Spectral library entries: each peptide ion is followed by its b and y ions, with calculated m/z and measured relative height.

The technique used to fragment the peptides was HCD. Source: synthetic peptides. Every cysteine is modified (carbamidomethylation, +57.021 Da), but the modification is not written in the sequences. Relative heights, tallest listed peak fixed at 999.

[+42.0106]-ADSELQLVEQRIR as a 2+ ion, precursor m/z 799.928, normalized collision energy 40
peak 175.119 / 999 = y1
peak 229.082 / 649 = b2
peak 288.203 / 220 = y2
peak 316.114 / 589 = b3
peak 400.741 / 80 = y6 2+
peak 444.304 / 70 = y3
peak 445.157 / 739 = b4
peak 457.283 / 60 = y7 2+
peak 521.312 / 80 = y8 2+
peak 558.241 / 310 = b5
peak 572.363 / 260 = y4
peak 577.854 / 340 = y9 2+
peak 642.375 / 90 = y10 2+
peak 685.891 / 589 = y11 2+
peak 701.405 / 140 = y5
peak 743.405 / 80 = y12 2+
peak 913.558 / 260 = y7
peak 1041.616 / 170 = y8
peak 1154.700 / 110 = y9

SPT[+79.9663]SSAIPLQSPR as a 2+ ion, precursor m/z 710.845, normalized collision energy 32
peak 175.119 / 40 = y1
peak 185.092 / 70 = b2
peak 272.172 / 30 = y2
peak 349.203 / 30 = y6 2+
peak 359.204 / 60 = y3
peak 366.106 / 30 = b3
peak 453.138 / 10 = b4
peak 487.262 / 20 = y4
peak 540.170 / 10 = b5
peak 600.346 / 30 = y5
peak 611.207 / 60 = b6
peak 697.399 / 999 = y6
peak 724.291 / 20 = b7
peak 810.483 / 150 = y7
peak 881.520 / 160 = y8
peak 968.552 / 140 = y9
peak 1055.584 / 110 = y10

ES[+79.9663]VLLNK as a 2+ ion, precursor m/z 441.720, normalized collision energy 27
peak 147.113 / 190 = y1
peak 244.166 / 40 = y4 2+
peak 261.156 / 779 = y2
peak 297.048 / 30 = b2
peak 374.240 / 999 = y3
peak 396.117 / 30 = b3
peak 487.324 / 949 = y4
peak 509.201 / 20 = b4
peak 586.392 / 100 = y5
peak 753.391 / 20 = y6

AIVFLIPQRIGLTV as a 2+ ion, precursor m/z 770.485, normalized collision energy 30
peak 185.128 / 130 = b2
peak 219.134 / 40 = y2
peak 284.197 / 160 = b3
peak 431.265 / 220 = b4
peak 442.272 / 30 = y8 2+
peak 544.349 / 210 = b5
peak 657.433 / 30 = b6
peak 658.425 / 20 = y6
peak 786.483 / 10 = y7
peak 883.536 / 999 = y8
peak 996.620 / 200 = y9
peak 1038.646 / 10 = b9
peak 1109.704 / 100 = y10
peak 1151.730 / 10 = b10
peak 1256.772 / 80 = y11
peak 1321.835 / 20 = b12
peak 1355.841 / 10 = y12

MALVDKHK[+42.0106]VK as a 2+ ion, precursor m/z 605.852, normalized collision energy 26
peak 147.113 / 220 = y1
peak 203.085 / 589 = b2
peak 246.181 / 170 = y2
peak 316.169 / 719 = b3
peak 341.224 / 10 = y5 2+
peak 398.737 / 50 = y6 2+
peak 415.237 / 130 = b4
peak 416.287 / 170 = y3
peak 448.272 / 240 = y7 2+
peak 483.266 / 210 = b8 2+
peak 504.814 / 999 = y8 2+
peak 530.264 / 160 = b5
peak 532.800 / 370 = b9 2+
peak 540.332 / 559 = y9 2+
peak 553.346 / 470 = y4
peak 658.359 / 80 = b6
peak 681.441 / 410 = y5
peak 795.418 / 40 = b7
peak 796.468 / 879 = y6
peak 895.536 / 639 = y7
peak 965.524 / 150 = b8
peak 1008.620 / 300 = y8
peak 1064.592 / 280 = b9
peak 1079.657 / 130 = y9

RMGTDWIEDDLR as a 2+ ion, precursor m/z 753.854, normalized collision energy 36
peak 175.119 / 200 = y1
peak 288.203 / 999 = y2
peak 403.230 / 120 = y3
peak 446.218 / 20 = b4
peak 518.257 / 40 = y4
peak 561.245 / 360 = b5
peak 647.299 / 10 = y5
peak 747.324 / 70 = b6
peak 760.384 / 30 = y6
peak 860.408 / 50 = b7
peak 946.463 / 170 = y7
peak 989.451 / 50 = b8
peak 1061.490 / 20 = y8
peak 1104.478 / 120 = b9
peak 1219.505 / 380 = b10
peak 1350.599 / 30 = y11

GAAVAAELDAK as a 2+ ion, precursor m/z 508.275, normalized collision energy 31
peak 129.066 / 180 = b2
peak 147.113 / 110 = y1
peak 200.103 / 629 = b3
peak 218.150 / 130 = y2
peak 299.171 / 150 = b4
peak 333.177 / 90 = y3
peak 359.193 / 20 = y7 2+
peak 370.208 / 40 = b5
peak 408.727 / 30 = y8 2+
peak 441.246 / 10 = b6
peak 446.261 / 90 = y4
peak 575.304 / 110 = y5
peak 646.341 / 400 = y6
peak 717.378 / 999 = y7
peak 816.446 / 190 = y8
peak 887.483 / 90 = y9

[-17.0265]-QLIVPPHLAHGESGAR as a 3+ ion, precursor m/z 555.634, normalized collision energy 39
peak 175.119 / 170 = y1
peak 225.123 / 90 = b2
peak 246.156 / 10 = y2
peak 303.178 / 40 = y3
peak 338.207 / 380 = b3
peak 357.170 / 200 = y7 2+
peak 390.210 / 340 = y4
peak 392.688 / 60 = y8 2+
peak 437.276 / 20 = b4
peak 449.230 / 140 = y9 2+
peak 517.760 / 819 = y10 2+
peak 519.252 / 80 = y5
peak 566.286 / 889 = y11 2+
peak 576.274 / 559 = y6
peak 614.813 / 969 = y12 2+
peak 664.347 / 20 = y13 2+
peak 713.333 / 549 = y7
peak 784.370 / 999 = y8
peak 897.454 / 669 = y9
peak 1034.513 / 260 = y10
peak 1131.565 / 170 = y11

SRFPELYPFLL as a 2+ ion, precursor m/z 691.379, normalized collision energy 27
peak 132.102 / 30 = y1
peak 244.140 / 10 = b2
peak 245.186 / 240 = y2
peak 391.209 / 20 = b3
peak 392.254 / 10 = y3
peak 447.229 / 90 = b7 2+
peak 488.262 / 20 = b4
peak 489.307 / 390 = y4
peak 495.756 / 430 = b8 2+
peak 569.290 / 190 = b9 2+
peak 617.304 / 50 = b5
peak 625.832 / 150 = b10 2+
peak 652.370 / 60 = y5
peak 730.388 / 160 = b6
peak 893.452 / 999 = b7
peak 1137.573 / 609 = b9
peak 1250.657 / 70 = b10